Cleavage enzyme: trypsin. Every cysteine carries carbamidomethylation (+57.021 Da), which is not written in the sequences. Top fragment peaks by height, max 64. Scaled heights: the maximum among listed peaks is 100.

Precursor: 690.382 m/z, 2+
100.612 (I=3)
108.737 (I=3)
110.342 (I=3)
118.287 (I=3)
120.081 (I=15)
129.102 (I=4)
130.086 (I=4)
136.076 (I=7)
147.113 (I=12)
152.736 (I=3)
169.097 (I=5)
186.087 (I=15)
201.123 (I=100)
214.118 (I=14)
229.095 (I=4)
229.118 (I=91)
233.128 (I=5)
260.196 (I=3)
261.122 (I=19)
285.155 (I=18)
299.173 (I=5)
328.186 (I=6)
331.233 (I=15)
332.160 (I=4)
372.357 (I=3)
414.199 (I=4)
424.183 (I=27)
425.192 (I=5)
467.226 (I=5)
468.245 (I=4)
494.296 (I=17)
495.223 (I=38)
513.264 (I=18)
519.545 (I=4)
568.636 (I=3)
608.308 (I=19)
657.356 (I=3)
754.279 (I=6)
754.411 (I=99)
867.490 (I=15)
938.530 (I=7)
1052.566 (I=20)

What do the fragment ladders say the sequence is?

The 2+ precursor at m/z 690.382 corresponds to a neutral mass of 1378.749 Da.

y ladder as read from the C-terminus, with water plus a proton (19.018) as the base:
y1 147.113: +128.095 = K
y2 260.196: +113.083 = L/I
y3 331.233: +71.037 = A
y4 494.296: +163.063 = Y
y5 657.356: +163.060 = Y
y6 754.411: +97.055 = P
y7 867.490: +113.079 = L/I
y8 938.530: +71.040 = A
y9 1052.566: +114.036 = N
Interval from the last y ion to the full peptide (MH+): 327.19 = an open gap

b ladder, read from the N-terminal end, beginning with a proton (1.007):
b2 229.118: +228.111 = perhaps D + L/I, or E + V, or M + P (order unknown)
b3 328.186: +99.068 = V
b5 513.264: +185.078 = perhaps A + N, or G + Q (order unknown)

What the steps support is [228.111]VNALPYYALK; they leave the rest open. L is written for L/I.

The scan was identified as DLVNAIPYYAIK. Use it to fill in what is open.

The gap of 228.111 is DL, calculated 228.111.
Total: 1378.750 Da calculated, 1378.749 Da from the precursor.

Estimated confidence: 99%
Peak annotations: 129.102 -> y1-H2O, 130.086 -> y1-NH3, 136.076 -> imm. Y, 147.113 -> y1, 186.087 -> int(NA), 201.123 -> a2, 214.118 -> int(VN), 229.118 -> b2, 233.128 -> int(PY-CO), 260.196 -> y2, 261.122 -> int(PY), 285.155 -> int(VNA), 299.173 -> int(NAI), 328.186 -> b3, 331.233 -> y3, 424.183 -> int(PYY), 425.192 -> int(PYY) iso1, 494.296 -> y4, 495.223 -> int(PYYA), 513.264 -> b5, 608.308 -> int(PYYAI), 657.356 -> y5, 754.411 -> y6, 867.490 -> y7, 938.530 -> y8, 1052.566 -> y9